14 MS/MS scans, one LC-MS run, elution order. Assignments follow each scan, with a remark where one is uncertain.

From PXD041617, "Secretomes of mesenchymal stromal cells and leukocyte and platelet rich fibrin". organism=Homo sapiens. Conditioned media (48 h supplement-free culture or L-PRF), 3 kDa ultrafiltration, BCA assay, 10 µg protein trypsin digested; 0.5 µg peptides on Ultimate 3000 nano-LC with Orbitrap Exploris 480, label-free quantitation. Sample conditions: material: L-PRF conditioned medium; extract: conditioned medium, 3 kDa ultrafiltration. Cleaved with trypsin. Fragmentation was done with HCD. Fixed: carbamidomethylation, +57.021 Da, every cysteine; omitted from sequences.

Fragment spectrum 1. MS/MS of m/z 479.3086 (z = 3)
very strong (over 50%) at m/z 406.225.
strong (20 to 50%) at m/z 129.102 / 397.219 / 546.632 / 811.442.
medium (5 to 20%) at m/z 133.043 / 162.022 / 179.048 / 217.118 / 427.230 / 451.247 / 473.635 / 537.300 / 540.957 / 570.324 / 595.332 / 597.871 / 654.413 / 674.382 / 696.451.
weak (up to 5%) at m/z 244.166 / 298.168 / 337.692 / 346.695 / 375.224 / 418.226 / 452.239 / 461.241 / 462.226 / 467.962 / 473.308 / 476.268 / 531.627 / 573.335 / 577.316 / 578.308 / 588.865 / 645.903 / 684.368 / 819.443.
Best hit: KLEQLKPRAKPK [90%]
Modifications: none | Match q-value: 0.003 | Precursor neutral mass: 1434.904 Da | Residues whose order the peaks leave open: E3-K6, P7-K10, P11-K12
Matched peaks: 129.102 y1-H2O, 244.166 y2, 473.308 parent-H2O³⁺, 473.635 parent-NH3³⁺, 588.865 y10-H2O²⁺, 597.871 y10²⁺, 645.903 y11-NH3²⁺, 654.413 y11²⁺, 696.451 y6

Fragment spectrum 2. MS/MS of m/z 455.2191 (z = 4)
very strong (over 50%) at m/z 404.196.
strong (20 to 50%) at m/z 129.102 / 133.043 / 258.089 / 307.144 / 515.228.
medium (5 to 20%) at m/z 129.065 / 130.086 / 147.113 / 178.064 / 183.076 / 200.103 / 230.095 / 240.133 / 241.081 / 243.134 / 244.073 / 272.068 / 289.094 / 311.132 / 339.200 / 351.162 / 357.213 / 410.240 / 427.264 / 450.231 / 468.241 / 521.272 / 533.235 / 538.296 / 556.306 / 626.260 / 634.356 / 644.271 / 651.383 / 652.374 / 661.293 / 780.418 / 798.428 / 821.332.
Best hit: EKVAQLEAQCQEPCK [99%]
Modifications: only the fixed ones | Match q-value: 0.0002 | Precursor neutral mass: 1816.847 Da | Residues whose order the peaks leave open: E1-V3, A4-Q5, L6-E7, A8-Q9
Matched peaks: 129.102 y1-H2O, 130.086 y1-NH3, 133.043 Imm-C(cam), 147.113 y1, 200.103 int. AQ, 230.095 int. PC-CO, 240.133 b2-H2O, 243.134 int. LE, 258.089 int. PC, 289.094 int. QC, 307.144 y2, 339.200 b3-H2O, 357.213 b3, 404.196 y3, 410.240 b4-H2O, 427.264 int. KVAQ, 515.228 y4-H2O, 533.235 y4, 538.296 b5-H2O, 556.306 b5, 644.271 y5-NH3, 651.383 b6-H2O, 652.374 b6-NH3, 661.293 y5, 780.418 b7-H2O, 798.428 b7, 821.332 y6

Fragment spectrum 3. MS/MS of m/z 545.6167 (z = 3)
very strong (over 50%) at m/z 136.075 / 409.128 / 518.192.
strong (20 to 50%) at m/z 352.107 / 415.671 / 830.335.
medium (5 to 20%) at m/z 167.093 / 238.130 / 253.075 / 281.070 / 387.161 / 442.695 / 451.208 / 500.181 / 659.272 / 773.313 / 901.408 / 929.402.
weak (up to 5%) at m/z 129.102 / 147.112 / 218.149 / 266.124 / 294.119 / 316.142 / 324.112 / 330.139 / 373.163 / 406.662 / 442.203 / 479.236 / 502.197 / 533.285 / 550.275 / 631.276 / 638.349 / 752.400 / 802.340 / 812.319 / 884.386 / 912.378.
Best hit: MDLSRHGTVSSFVAK [90%]
Modifications: none | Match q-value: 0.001 | Precursor neutral mass: 1633.828 Da | Residues whose order the peaks leave open: D2-V9, S10-V13
Matched peaks: 129.102 y1-H2O, 147.112 y1, 218.149 y2, 638.349 y6, 752.400 y14²⁺

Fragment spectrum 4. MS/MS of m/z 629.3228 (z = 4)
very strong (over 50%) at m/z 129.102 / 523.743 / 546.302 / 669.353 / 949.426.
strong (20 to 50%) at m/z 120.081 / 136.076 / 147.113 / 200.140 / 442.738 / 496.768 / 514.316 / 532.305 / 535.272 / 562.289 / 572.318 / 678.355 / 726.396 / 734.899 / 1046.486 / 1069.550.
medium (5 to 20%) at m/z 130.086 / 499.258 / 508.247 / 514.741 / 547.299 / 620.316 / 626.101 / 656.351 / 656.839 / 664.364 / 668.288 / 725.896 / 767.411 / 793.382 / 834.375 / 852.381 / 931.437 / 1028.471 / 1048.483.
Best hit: AKGQPREPQVYTLPPSQEEMTK [90%]
Modifications: none | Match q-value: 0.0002 | Precursor neutral mass: 2513.262 Da | Residues whose order the peaks leave open: A1-K2, G3-E7, P8-Q9, Y11-T12, S16-E18, E19-T21
Matched peaks: 120.081 b3-H2O²⁺, 129.102 y1-H2O, 130.086 y1-NH3, 136.076 Imm-Y, 147.113 y1, 200.140 b2, 496.768 b9²⁺, 508.247 y4, 514.741 y9-H2O²⁺, 523.743 y9²⁺, 546.302 b10²⁺, 668.288 int. PPSQEE, 669.353 b12-H2O²⁺, 678.355 b12²⁺, 725.896 b13-H2O²⁺, 726.396 b13-NH3²⁺, 734.899 b13²⁺, 767.411 b7, 834.375 y7-H2O, 852.381 y7, 931.437 y8-H2O, 949.426 y8, 1028.471 y9-H2O, 1046.486 y9

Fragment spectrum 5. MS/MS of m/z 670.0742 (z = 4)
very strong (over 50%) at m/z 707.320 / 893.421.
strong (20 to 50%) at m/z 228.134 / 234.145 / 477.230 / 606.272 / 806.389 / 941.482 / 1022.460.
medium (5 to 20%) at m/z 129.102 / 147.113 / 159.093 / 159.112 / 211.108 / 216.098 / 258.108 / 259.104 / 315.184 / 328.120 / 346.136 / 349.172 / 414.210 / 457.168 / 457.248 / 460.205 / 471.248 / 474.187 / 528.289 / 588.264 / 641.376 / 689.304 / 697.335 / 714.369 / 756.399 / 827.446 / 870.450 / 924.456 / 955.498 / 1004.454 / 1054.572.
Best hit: VQWKVDNALQSGNSQESVTEQDSK [99%]
Modifications: none | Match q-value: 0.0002 | Precursor neutral mass: 2676.268 Da | Residues whose order the peaks leave open: V1-Q2, K4-V5, Q10-Q15
Matched peaks: 129.102 y1-H2O, 147.113 y1, 159.093 Imm-W, 211.108 b2-NH3, 216.098 int. QS, 228.134 b2, 234.145 y2, 258.108 int. QE, 259.104 int. SGN, 315.184 int. WK, 346.136 int. SGNS, 349.172 y3, 414.210 b3, 460.205 y4-NH3, 471.248 b8²⁺, 477.230 y4, 588.264 y5-H2O, 606.272 y5, 641.376 b5, 689.304 y6-H2O, 707.320 y6, 756.399 b6, 806.389 y7, 870.450 b7, 893.421 y8, 924.456 b8-NH3, 941.482 b8, 1004.454 y9-H2O, 1022.460 y9, 1054.572 b9

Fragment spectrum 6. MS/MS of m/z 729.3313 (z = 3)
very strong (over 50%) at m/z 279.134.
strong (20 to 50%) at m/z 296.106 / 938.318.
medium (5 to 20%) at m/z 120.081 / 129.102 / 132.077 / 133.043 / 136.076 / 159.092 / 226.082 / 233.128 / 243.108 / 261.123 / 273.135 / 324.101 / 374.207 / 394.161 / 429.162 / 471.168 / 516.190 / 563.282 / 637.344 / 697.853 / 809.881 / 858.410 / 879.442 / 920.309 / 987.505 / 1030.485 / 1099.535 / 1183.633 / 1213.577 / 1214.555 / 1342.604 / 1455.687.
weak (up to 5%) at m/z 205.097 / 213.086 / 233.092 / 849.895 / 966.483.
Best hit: CYFPYLENGYNQNYGRK [99%]
Modifications: only the fixed ones | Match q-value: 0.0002 | Precursor neutral mass: 2184.972 Da | Residues whose order the peaks leave open: C1-Y2, G9-Y10, N11-Q12, N13-K17
Matched peaks: 120.081 Imm-F, 129.102 y1-H2O, 133.043 a1, 136.076 Imm-Y, 296.106 a2, 324.101 b2, 374.207 int. PYL, 471.168 b3, 637.344 y5, 809.881 y13²⁺, 849.895 y14-NH3²⁺, 858.410 y14²⁺, 879.442 y7, 1099.535 y9, 1213.577 y10, 1342.604 y11, 1455.687 y12

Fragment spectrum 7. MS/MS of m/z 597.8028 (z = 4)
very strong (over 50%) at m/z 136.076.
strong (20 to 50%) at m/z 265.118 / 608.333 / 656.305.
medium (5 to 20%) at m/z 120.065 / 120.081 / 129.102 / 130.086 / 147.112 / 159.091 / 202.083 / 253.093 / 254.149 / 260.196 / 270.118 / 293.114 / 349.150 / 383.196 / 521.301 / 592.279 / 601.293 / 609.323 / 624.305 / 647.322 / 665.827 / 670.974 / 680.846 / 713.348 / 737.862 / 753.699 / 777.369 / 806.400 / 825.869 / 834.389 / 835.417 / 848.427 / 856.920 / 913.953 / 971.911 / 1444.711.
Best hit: INRSM[Oxidation]QNWHQLENLSNFIK [90%]
Modifications: oxidation on M5 | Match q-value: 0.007 | Precursor neutral mass: 2387.182 Da | Residues whose order the peaks leave open: I1-H9, L11-E12, N16-F17
Matched peaks: 120.081 Imm-F, 129.102 y1-H2O, 130.086 y1-NH3, 147.112 y1, 159.091 Imm-W, 260.196 y2, 349.150 int. SNF, 521.301 y4, 592.279 b9²⁺, 608.333 y5, 656.305 b10²⁺, 777.369 b12²⁺, 825.869 b13-NH3²⁺, 834.389 b13²⁺

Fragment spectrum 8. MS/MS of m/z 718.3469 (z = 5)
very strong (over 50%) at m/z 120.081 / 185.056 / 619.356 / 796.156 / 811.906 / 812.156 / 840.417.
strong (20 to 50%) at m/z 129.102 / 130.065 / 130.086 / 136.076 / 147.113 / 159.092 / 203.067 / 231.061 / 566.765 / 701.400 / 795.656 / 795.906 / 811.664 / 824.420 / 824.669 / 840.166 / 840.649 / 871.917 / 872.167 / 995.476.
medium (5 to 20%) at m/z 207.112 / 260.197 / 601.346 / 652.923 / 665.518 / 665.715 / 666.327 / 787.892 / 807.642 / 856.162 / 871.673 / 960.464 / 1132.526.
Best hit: DDNPNLPRLVRPEVDVM[Oxidation]CTAFHDNEETFLK [60%]
Precursor neutral mass: 3586.698 Da
Matched peaks: 120.081 Imm-F, 129.102 y1-H2O, 130.086 y1-NH3, 147.113 y1, 203.067 a2, 231.061 b2, 260.197 y2, 566.765 y9²⁺, 995.476 y8, 1132.526 y9

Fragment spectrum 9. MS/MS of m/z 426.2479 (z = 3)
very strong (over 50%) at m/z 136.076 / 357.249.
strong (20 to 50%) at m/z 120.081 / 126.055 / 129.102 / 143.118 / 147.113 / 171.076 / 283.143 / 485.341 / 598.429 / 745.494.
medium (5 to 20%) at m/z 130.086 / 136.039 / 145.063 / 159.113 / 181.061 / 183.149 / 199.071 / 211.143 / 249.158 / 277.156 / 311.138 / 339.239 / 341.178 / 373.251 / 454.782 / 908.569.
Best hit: [Gln->pyro-Glu]-QSGLYFIKPLK [99%]
Modifications: cyclisation to pyroglutamate on the N-terminus | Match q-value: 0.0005 | Precursor neutral mass: 1275.722 Da | Residues whose order the peaks leave open: Q1-S2, G3-L4, P9-L10
Matched peaks: 120.081 Imm-F, 129.102 y1-H2O, 130.086 y1-NH3, 136.076 Imm-Y, 147.113 y1, 171.076 a2, 181.061 b2-H2O, 183.149 int. PL-CO, 199.071 b2, 211.143 int. PL, 249.158 int. LY-CO, 277.156 int. LY, 283.143 int. YF-CO, 311.138 int. YF, 339.239 y3-H2O, 357.249 y3, 373.251 y6²⁺, 454.782 y7²⁺, 485.341 y4, 598.429 y5, 745.494 y6, 908.569 y7

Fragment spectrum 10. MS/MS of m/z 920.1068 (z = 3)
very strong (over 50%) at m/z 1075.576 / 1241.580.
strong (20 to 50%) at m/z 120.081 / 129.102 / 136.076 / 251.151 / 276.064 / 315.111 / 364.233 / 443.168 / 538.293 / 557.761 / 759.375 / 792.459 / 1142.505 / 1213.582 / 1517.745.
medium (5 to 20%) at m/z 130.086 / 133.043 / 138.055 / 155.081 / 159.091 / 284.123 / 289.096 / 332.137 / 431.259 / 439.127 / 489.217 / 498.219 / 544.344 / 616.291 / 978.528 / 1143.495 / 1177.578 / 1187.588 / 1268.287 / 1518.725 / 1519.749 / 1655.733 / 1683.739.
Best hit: CDYWIRTFVPGCQPGEFTLGNIK [90%]
Modifications: only the fixed ones | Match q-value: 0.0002 | Precursor neutral mass: 2757.299 Da | Residues whose order the peaks leave open: C1-D2, W4-T7, P10-Q13, G15-E16, F17-T18, G20-K23
Matched peaks: 120.081 Imm-F, 129.102 y1-H2O, 130.086 y1-NH3, 133.043 a1, 136.076 Imm-Y, 155.081 int. PG, 159.091 Imm-W, 276.064 b2, 284.123 int. PGE, 289.096 int. CQ, 315.111 int. PGC, 431.259 y4, 439.127 b3, 443.168 int. PGCQ, 489.217 b7-H2O²⁺, 498.219 b7²⁺, 538.293 y10²⁺, 544.344 y5, 759.375 y14²⁺, 792.459 y7, 978.528 y9, 1075.576 y10, 1142.505 b8, 1213.582 a9, 1241.580 b9, 1517.745 y14, 1655.733 a13, 1683.739 b13

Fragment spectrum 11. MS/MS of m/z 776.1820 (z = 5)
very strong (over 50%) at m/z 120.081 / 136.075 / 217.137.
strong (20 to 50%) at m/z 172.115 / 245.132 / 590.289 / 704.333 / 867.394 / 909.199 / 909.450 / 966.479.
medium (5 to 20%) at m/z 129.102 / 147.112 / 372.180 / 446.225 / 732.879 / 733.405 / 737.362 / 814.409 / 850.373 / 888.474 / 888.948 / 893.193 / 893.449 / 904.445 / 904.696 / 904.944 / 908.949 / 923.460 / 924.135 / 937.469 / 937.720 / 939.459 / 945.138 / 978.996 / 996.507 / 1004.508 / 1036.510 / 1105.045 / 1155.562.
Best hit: MLEEIM[Oxidation]KYEASILTHDSSIRYLQEIYNSNNQK [90%]
Modifications: oxidation on M6 | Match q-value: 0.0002 | Precursor neutral mass: 3875.874 Da | Residues whose order the peaks leave open: M1-L2, E3-K7, Y8-L13, S17-Q23, S28-Q31
Matched peaks: 129.102 y1-H2O, 136.075 Imm-Y, 147.112 y1, 217.137 a2, 245.132 b2, 372.180 int. LEE, 446.225 b7²⁺, 590.289 y5, 704.333 y6, 850.373 y7-NH3, 867.394 y7, 923.460 b23³⁺, 966.479 b24³⁺, 978.996 y16²⁺, 1036.510 y17²⁺, 1105.045 y18²⁺, 1155.562 y19²⁺

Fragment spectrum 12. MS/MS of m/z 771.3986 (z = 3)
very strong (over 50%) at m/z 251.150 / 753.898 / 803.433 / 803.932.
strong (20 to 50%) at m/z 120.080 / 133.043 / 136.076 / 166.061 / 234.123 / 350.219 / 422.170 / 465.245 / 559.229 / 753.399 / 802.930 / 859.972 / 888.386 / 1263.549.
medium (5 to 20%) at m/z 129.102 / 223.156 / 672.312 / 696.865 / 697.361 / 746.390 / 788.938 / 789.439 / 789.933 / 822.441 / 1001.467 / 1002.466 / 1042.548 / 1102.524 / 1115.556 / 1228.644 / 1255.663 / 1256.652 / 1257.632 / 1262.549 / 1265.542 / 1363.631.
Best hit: LADQAVRTMEIYVAQFSEIK [60%]
Precursor neutral mass: 2311.174 Da
Matched peaks: 120.080 Imm-F, 129.102 y1-H2O, 136.076 Imm-Y, 822.441 y7, 1115.556 b10, 1228.644 b11

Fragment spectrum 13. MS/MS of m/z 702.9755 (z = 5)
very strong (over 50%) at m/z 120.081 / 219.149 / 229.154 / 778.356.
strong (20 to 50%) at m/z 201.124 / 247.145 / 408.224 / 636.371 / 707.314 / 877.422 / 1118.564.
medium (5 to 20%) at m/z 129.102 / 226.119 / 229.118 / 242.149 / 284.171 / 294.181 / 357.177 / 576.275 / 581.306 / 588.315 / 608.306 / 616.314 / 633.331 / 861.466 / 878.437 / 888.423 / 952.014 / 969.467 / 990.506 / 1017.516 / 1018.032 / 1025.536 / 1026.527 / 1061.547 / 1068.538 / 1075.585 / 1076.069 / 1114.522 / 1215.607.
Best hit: VFEGNRPTNSIVFTKLTPFMLGALVAMYEHK [90%]
Modifications: none | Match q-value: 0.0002 | Precursor neutral mass: 3509.841 Da | Residues whose order the peaks leave open: V1-F2, E3-I11, V12-F13, T14-L21, Y28-E29, H30-K31
Matched peaks: 120.081 Imm-F, 129.102 y1-H2O, 201.124 int. SI, 219.149 a2, 242.149 int. LGA, 247.145 b2, 284.171 y2, 576.275 y4, 608.306 b11²⁺, 707.314 y5, 778.356 y6, 877.422 y7, 990.506 y8, 1025.536 y18²⁺, 1061.547 y9, 1118.564 y10, 1215.607 b11

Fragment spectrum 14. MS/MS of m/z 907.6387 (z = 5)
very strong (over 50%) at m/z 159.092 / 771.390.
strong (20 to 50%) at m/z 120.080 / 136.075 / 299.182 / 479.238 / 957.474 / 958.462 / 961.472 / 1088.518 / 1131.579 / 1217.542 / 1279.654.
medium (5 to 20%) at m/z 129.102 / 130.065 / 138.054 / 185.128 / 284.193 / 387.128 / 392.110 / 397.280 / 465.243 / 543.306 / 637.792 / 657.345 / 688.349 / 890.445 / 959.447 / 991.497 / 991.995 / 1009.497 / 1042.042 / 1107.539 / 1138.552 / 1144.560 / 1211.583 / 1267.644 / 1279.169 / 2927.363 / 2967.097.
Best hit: RAAPFNNWMEGAM[Oxidation]EDLQDTFIVHTIEEIQGLTTAHEQFK [90%]
Modifications: oxidation on M13 | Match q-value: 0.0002 | Precursor neutral mass: 4533.157 Da | Residues whose order the peaks leave open: R1-A3, P4-F5, A12-Q17, D18-V22, H23-Q29, G30-L31, T32-A34, H35-K39
Matched peaks: 120.080 Imm-F, 129.102 y1-H2O, 159.092 Imm-W, 299.182 b3, 392.110 int. M[Oxidation]ED, 479.238 b8²⁺, 543.306 b5, 637.792 b11²⁺, 657.345 b6, 688.349 y5, 771.390 b7, 957.474 b8, 961.472 y8, 991.497 y17²⁺, 991.995 y17²⁺ 13C, 1088.518 b9, 1131.579 y10, 1217.542 b10, 1279.169 y22²⁺